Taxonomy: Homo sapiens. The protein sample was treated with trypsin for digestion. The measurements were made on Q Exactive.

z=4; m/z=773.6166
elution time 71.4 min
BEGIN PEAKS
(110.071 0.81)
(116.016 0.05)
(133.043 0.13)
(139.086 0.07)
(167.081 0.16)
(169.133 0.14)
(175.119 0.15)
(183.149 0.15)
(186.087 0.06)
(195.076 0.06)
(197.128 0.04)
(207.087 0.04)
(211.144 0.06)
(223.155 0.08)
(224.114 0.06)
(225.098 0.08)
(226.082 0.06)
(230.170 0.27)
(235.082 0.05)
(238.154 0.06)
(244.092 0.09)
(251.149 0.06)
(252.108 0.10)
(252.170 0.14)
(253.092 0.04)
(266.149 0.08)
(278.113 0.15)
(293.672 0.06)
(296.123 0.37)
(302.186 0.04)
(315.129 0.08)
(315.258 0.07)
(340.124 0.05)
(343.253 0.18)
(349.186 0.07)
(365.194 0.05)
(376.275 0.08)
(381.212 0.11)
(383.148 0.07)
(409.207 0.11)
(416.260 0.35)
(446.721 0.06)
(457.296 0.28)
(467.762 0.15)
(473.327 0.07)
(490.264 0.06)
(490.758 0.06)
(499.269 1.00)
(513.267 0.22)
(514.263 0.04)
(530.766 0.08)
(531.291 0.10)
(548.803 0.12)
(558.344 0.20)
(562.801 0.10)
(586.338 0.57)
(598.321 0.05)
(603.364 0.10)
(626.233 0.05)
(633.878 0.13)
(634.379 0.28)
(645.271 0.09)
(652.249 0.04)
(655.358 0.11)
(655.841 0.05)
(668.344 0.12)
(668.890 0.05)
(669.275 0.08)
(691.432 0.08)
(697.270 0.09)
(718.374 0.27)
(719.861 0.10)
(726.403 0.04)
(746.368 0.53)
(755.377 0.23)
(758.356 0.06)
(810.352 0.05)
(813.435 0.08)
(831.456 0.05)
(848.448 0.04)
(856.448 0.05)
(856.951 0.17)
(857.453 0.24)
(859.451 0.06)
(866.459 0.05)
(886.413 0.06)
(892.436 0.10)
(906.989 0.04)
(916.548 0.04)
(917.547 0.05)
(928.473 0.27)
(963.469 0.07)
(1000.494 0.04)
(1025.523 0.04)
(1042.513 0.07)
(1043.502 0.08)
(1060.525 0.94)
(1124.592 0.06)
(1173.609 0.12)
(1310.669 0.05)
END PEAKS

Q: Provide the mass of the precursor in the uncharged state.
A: 3090.437 Da. Working: subtract the proton mass 1.00728 from the m/z, then multiply by 4.

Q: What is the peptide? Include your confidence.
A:
* (tmt)-LNEC(cam)IS(ph)PVANEMNHLPAHSHDLQR | 0.99

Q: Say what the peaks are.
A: {"y1+": 175.119, "y3+": 416.260, "y4+": 531.291, "y4++": 266.149, "y5+": 668.344, "y6+": 755.377, "y7+": 892.436, "y7++": 446.721, "y8+": 963.469, "y9+": 1060.525, "y9++": 530.766, "y10+": 1173.609, "y11+": 1310.669, "y11++": 655.841, "b1+": 343.253, "b2+": 457.296, "b3+": 586.338, "b4+": 746.368, "b5+": 859.451, "y4-NH3+": 514.263, "y9-H2O+": 1042.513, "y9-NH3+": 1043.502, "b6-H3PO4+": 928.473, "b7-H3PO4+": 1025.523, "b8-H3PO4+": 1124.592, "a1+": 315.258, "a3+": 558.344, "a4+": 718.374, "a5+": 831.456, "int(PV-CO)": 169.133, "int(LP-CO)": 183.149, "int(AN)": 186.087, "int(PV)": 197.128, "int(HS-H2O)": 207.087, "int(LP)": 211.144, "int(HL-CO)": 223.155, "int(NH-CO)": 224.114, "int(HS)": 225.098, "int(NE-H2O)": 226.082, "int(NE)": 244.092, "int(HL)": 251.149, "int(NH)": 252.108, "int(HD)": 253.092, "int(ANE)": 315.129, "int(SHD)": 340.124, "int(NHL)": 365.194, "int(MNH)": 383.148, "int(PAHSHD)": 645.271, "immonium H": 110.071, "immonium C(cam)": 133.043, "intact tag": 230.170}

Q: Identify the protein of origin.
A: Nuclear autoantigen Sp-100 (SP100, P23497), residues 13 to 36.